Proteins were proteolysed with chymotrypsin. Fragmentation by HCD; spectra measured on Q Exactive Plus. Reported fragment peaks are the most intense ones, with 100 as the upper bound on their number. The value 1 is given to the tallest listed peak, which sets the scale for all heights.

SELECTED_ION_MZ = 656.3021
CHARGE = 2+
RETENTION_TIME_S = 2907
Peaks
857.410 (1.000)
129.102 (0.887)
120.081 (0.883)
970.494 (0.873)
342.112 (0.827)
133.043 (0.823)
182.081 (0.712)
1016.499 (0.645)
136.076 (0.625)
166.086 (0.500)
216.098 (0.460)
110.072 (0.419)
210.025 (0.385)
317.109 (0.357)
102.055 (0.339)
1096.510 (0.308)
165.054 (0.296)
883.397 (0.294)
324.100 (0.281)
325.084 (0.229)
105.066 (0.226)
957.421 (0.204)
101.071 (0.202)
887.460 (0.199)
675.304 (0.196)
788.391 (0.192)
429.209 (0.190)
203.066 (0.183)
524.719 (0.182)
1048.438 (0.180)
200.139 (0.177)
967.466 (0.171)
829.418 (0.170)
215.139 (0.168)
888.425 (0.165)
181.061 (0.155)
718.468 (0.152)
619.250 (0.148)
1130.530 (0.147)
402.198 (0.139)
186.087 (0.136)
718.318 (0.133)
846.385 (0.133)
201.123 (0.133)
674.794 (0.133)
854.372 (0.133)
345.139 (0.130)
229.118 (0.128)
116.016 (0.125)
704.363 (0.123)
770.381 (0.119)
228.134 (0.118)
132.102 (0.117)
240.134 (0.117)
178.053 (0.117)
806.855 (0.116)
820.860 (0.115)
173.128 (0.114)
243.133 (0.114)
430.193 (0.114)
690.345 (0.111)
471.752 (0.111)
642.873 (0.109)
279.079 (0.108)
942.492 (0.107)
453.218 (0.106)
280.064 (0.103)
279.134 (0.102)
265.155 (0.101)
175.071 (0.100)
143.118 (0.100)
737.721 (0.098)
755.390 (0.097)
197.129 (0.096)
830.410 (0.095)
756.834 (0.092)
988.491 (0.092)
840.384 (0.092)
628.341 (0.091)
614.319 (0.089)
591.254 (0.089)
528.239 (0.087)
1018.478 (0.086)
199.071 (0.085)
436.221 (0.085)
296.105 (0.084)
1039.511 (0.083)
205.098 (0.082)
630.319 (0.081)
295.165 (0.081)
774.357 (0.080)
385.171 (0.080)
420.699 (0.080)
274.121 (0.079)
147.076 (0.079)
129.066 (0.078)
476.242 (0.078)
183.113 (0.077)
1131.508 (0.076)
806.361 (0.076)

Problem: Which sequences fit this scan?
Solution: {"SQEIRNEIC(+57.02)Y": 0.99}

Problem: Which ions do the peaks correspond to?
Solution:
- 101.071: imm Q
- 102.055: imm E
- 133.043: imm C(cam)
- 136.076: imm Y
- 182.081: y1
- 199.071: b2-17
- 216.098: b2
- 324.100: y2-18
- 342.112: y2
- 345.139: b3
- 420.699: b7-17^2
- 429.209: b7^2
- 614.319: b5
- 829.418: a7
- 840.384: b7-17
- 857.410: b7
- 967.466: y7
- 970.494: b8
- 1096.510: y8
- 1130.530: b9

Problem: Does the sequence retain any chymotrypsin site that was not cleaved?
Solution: None present.